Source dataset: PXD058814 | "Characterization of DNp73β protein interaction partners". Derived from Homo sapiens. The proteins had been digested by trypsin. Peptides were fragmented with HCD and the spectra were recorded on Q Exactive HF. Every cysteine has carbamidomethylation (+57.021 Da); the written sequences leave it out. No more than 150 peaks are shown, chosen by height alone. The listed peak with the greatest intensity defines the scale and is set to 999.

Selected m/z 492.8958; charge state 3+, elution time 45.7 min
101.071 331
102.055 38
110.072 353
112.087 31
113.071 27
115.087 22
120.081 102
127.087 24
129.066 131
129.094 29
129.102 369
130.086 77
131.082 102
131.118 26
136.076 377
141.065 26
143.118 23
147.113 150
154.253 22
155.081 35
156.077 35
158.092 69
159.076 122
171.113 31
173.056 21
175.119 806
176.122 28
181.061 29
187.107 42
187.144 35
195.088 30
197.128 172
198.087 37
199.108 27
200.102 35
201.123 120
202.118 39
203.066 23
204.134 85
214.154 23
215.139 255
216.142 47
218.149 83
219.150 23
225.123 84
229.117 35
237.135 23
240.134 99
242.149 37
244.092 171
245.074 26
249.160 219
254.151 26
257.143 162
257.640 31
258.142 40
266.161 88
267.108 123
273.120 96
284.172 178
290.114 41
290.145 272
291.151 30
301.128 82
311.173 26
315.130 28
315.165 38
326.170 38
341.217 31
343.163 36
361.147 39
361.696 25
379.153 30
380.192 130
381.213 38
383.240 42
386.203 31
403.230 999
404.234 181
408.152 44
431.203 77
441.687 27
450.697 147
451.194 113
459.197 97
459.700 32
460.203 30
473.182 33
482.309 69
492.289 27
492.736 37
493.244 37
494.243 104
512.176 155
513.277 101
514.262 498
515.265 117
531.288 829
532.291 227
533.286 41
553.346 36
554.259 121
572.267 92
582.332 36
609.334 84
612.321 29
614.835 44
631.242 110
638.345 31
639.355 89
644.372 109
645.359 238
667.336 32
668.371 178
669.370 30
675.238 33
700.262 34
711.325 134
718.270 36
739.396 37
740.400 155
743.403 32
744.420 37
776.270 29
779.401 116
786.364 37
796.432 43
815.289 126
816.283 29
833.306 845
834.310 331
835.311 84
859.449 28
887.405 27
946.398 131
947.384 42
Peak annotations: 101.07 immonium Q | 110.07 immonium H | 112.09 immonium R-NH3 | 131.08 a2 | 136.08 immonium Y | 141.07 b2-H2O | 158.09 y1-NH3 | 159.08 b2 | 173.06 internal GD | 175.12 y1 | 176.12 y1 13C | 195.09 internal HG | 201.12 internal DL-CO | 202.12 y3++ | 203.07 internal DS | 214.15 internal LQ-CO | 229.12 internal DL | 242.15 internal LQ | 257.14 y4-H2O++ | 273.12 y2-NH3 | 290.15 y2 | 291.15 y2 13C | 301.13 internal YH | 386.20 y3-NH3 | 403.23 y3 | 404.23 y3 13C | 408.15 b8-H2O++ | 431.20 a4 | 459.20 b4 | 460.20 b4 13C | 513.28 y4-H2O | 514.26 y4-NH3 | 515.27 y4-NH3 13C | 531.29 y4 | 532.29 y4 13C | 631.24 b6 | 644.37 y5 | 700.26 b7-H2O | 815.29 b8-H2O | 833.31 b8 | 834.31 b8 13C | 835.31 b8 13C2 | 946.40 b9
Top hit: GTYHGDSDLQLDR - 0.99
Modifications: none; Monoisotopic mass: 1475.6641 Da; Matched intensity: 56%; Species: Homo sapiens; Measured neutral mass: 1475.666 Da; Residues the ladder does not order: G1-T2, Y3-H4, G5-D6, S7-D8